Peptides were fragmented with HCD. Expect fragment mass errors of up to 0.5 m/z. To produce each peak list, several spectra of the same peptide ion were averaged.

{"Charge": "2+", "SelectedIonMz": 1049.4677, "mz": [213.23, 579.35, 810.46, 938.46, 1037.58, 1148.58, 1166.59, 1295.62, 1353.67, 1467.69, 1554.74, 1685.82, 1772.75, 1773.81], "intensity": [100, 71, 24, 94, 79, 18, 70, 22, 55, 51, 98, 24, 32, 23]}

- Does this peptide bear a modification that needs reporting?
  No, nothing to report.

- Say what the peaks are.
  579.35 y5; 938.46 y8; 1037.58 y9; 1166.59 y10; 1295.62 y11; 1467.69 y13; 1554.74 y14; 1685.82 y15; 1772.75 y16; 213.23 b2; 1148.58 y10-H2O; 1773.81 y16 iso1

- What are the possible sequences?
  LVLSMSDGEEVEDDFEGAR [0.99]

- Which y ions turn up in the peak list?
  y5, y8, y9, y10, y11, y13, y14, y15 and y16.

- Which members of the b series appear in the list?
  b2.

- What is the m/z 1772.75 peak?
  Ion y16 is the peak at m/z 1772.75: the last 16 residues (SMSDGEEVEDDFEGAR), charge 1+.

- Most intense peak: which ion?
  m/z 213.23 is b2: the first 2 residues (LV), charge 1+.